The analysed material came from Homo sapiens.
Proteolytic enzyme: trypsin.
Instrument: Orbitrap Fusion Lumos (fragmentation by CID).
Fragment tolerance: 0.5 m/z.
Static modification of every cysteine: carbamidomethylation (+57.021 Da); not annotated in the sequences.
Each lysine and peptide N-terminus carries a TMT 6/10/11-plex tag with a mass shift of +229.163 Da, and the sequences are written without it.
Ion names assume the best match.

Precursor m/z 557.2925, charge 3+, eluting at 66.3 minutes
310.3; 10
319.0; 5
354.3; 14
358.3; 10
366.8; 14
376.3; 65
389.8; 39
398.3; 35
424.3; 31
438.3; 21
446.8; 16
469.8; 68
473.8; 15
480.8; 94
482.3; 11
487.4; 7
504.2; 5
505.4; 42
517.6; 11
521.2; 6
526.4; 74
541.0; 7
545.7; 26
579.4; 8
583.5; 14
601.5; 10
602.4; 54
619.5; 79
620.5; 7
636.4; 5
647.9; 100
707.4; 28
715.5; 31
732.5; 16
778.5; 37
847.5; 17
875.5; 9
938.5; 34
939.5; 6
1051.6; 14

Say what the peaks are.
376.3 -> y1+ +K, 505.4 -> y2+ +E, 619.5 -> y3+ +N, 310.3 -> y3++, 732.5 -> y4+ +L, 366.8 -> y4++, 446.8 -> y5++ +C, 482.3 -> y6++ +A, 579.4 -> b3+ +SDF, 707.4 -> b4+ +Q, 354.3 -> b4++, 778.5 -> b5+ +A, 389.8 -> b5++, 938.5 -> b6+ +C, 469.8 -> b6++, 1051.6 -> b7+ +L, 526.4 -> b7++, 583.5 -> b8++ +N, 647.9 -> b9++ +E, 358.3 -> y1-H2O+, 487.4 -> y2-H2O+, 601.5 -> y3-H2O+, 602.4 -> y3-NH3+, 715.5 -> y4-NH3+, 875.5 -> y5-NH3+, 620.5 -> y3+ isotope, 939.5 -> b6+ isotope

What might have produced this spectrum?
SDFQACLNEK, 0.99